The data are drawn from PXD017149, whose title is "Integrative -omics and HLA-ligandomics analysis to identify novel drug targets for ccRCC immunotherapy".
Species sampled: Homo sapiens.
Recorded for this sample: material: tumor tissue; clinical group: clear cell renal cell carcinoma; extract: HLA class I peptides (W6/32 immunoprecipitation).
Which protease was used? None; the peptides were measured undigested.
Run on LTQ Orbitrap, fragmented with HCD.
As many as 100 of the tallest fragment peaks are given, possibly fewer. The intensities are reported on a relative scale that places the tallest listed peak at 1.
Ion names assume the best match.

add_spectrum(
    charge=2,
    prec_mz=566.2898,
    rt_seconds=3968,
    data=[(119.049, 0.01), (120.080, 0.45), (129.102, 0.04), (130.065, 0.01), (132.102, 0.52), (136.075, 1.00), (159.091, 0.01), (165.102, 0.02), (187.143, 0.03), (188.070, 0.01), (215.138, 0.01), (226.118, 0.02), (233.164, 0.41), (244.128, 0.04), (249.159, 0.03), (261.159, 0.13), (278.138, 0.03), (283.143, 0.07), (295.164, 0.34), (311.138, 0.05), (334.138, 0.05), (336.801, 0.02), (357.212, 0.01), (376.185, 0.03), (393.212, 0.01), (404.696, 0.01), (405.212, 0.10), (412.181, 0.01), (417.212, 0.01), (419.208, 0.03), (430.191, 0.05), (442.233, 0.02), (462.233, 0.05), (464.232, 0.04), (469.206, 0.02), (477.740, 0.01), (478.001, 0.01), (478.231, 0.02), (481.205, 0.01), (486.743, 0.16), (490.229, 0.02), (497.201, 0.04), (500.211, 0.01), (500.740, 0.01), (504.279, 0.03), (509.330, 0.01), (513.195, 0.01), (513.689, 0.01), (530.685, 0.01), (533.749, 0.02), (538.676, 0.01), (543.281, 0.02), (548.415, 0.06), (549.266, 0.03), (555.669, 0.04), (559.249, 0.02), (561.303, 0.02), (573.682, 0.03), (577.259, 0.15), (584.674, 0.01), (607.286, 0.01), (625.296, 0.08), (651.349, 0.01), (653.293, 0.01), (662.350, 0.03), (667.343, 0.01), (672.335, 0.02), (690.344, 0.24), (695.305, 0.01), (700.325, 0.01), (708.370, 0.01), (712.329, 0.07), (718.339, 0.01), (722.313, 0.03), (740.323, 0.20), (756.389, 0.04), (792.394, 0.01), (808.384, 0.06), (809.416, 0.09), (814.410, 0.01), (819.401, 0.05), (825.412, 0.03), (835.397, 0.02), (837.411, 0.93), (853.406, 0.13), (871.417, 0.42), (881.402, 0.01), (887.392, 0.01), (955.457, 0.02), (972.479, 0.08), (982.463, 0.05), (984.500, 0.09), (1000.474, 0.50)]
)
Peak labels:
120.080: immonium F
132.102: y(1)
136.075: immonium Y
233.164: a(2)
244.128: b(4)-NH3++
261.159: b(2)
283.143: internal-FY-CO
295.164: y(2)
311.138: internal-FY
334.138: internal-GEF
357.212: internal-LDK
376.185: b(3)
419.208: b(7)++
430.191: internal-DKGE
442.233: y(3)
462.233: internal-KGEF
497.201: internal-GEFY
500.740: b(8)++
504.279: b(4)
561.303: b(5)
662.350: a(6)
672.335: b(6)-H2O
690.344: b(6)
756.389: y(6)
809.416: a(7)
819.401: b(7)-H2O
837.411: b(7)
853.406: y(7)-H2O
871.417: y(7)
972.479: a(8)
982.463: b(8)-H2O
984.500: y(8)
1000.474: b(8)
Peptide call: FLDKGEFYI - 99%
Mods: none
Precursor mass error: +0.2 ppm
Share of listed intensity explained: 77%
Bonds covered: 8 of 8
Taxon: Homo sapiens
Measured neutral mass: 1130.565 Da